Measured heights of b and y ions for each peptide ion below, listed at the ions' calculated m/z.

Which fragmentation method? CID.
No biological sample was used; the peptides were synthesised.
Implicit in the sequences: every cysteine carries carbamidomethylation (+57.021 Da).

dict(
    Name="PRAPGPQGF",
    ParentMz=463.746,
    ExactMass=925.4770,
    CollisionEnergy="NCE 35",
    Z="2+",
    peak_mz=[166.09, 223.11, 254.16, 288.67, 325.20, 351.17, 352.70, 381.21, 422.25, 448.22, 479.27, 505.24, 576.33, 602.29, 673.33, 704.38, 761.41, 829.43],
    i=[29, 19, 17, 6, 20, 2, 100, 66, 9, 20, 23, 3, 2, 18, 14, 32, 17, 3],
    ann=["y1", "y2", "b2", "b6++", "b3", "y3", "b7++", "b8++", "b4", "y4", "b5", "y5", "b6", "y6", "y7", "b7", "b8", "y8"]
)

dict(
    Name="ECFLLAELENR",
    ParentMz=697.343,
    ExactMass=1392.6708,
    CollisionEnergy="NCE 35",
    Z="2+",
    peak_mz=[289.16, 290.08, 366.19, 418.20, 422.73, 437.15, 479.27, 531.29, 550.23, 552.81, 632.82, 660.33, 663.32, 731.37, 734.35, 844.45, 863.40, 957.54, 976.48, 1104.60, 1105.52, 1219.57, 1264.64],
    i=[12, 5, 1, 21, 1, 7, 1, 35, 9, 3, 2, 52, 21, 100, 12, 51, 10, 16, 9, 15, 10, 2, 1],
    ann=["y2", "b2", "y6++", "y3", "y7++", "b3", "y8++", "y4", "b4", "y9++", "y10++", "y5", "b5", "y6", "b6", "y7", "b7", "y8", "b8", "y9", "b9", "b10", "y10"]
)

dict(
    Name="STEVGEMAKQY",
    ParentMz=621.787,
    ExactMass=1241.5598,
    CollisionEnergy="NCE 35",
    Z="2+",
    peak_mz=[182.08, 189.09, 310.14, 318.13, 385.18, 417.20, 438.23, 463.23, 467.22, 474.22, 509.27, 527.75, 531.25, 578.27, 603.26, 640.31, 734.30, 769.35, 805.34, 826.38, 925.44, 933.43, 1054.49, 1061.49],
    i=[14, 4, 36, 24, 1, 31, 62, 3, 9, 9, 36, 13, 100, 3, 41, 28, 20, 34, 59, 83, 25, 74, 12, 94],
    ann=["y1", "b2", "y2", "b3", "y6++", "b4", "y3", "y8++", "b9++", "b5", "y4", "y9++", "b10++", "y10++", "b6", "y5", "b7", "y6", "b8", "y7", "y8", "b9", "y9", "b10"]
)

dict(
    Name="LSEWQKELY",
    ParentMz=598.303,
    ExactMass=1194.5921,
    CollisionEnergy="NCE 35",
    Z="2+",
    peak_mz=[182.08, 201.12, 295.17, 330.17, 424.21, 433.72, 451.22, 498.25, 507.77, 516.25, 541.76, 552.30, 644.30, 680.36, 772.40, 866.44, 901.44, 995.48, 1014.53, 1082.52],
    i=[20, 2, 14, 4, 1, 1, 14, 15, 62, 7, 2, 17, 13, 15, 5, 20, 43, 12, 100, 4],
    ann=["y1", "b2", "y2", "b3", "y3", "y6++", "b7++", "y7++", "b8++", "b4", "y8++", "y4", "b5", "y5", "b6", "y6", "b7", "y7", "b8", "y8"]
)